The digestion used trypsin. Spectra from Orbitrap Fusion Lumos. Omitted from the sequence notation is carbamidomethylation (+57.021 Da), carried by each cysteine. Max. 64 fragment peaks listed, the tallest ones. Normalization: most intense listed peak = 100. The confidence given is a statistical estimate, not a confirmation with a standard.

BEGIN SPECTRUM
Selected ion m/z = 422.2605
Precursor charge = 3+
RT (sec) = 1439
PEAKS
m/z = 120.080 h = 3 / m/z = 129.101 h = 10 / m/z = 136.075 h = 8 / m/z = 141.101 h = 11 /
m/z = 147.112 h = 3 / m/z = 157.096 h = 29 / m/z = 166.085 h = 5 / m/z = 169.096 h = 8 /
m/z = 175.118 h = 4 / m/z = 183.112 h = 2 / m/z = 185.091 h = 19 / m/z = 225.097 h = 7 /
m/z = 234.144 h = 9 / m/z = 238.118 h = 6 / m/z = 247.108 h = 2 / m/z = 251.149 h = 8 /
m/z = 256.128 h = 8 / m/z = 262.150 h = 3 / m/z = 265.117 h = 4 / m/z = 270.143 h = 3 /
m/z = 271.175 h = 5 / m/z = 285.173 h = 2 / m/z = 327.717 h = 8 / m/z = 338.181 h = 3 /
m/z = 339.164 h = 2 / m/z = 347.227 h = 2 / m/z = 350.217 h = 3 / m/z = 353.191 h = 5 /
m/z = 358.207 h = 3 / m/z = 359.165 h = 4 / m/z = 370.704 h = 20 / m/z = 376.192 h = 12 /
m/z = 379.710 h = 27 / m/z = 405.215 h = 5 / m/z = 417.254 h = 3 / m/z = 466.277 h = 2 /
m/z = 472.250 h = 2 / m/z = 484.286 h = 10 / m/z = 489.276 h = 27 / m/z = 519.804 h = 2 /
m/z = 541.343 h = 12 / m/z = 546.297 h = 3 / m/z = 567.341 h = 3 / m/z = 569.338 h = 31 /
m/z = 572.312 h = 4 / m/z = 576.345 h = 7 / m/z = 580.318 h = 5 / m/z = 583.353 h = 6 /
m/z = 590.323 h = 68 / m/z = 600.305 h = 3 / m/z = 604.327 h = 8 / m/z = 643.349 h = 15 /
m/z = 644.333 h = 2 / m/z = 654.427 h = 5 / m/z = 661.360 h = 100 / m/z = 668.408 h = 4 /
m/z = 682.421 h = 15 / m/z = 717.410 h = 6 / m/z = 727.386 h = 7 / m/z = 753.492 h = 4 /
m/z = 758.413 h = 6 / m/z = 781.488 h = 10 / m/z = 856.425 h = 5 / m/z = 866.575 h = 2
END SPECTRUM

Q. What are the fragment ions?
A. 129.101 (y1-H2O); 147.112 (y1); 234.144 (y2); 285.173 (b5^2); 353.191 (y3-H2O); 466.277 (y4-H2O); 484.286 (y4); 519.804 (y9^2); 541.343 (a5); 567.341 (y10-H2O^2); 569.338 (b5); 576.345 (y10^2); 583.353 (y5); 654.427 (a6); 682.421 (b6); 753.492 (a7); 781.488 (b7)

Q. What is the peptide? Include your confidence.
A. LLRGEIVLHSK
Reliability: 99%
Next best: none found

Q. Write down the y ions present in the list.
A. y1, y2, y4, y5, y9 and y10.

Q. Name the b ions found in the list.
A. b5, b6 and b7.

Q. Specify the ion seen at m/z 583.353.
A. Assignment for m/z 583.353: y5, i.e. the last 5 residues (VLHSK), charge 1+.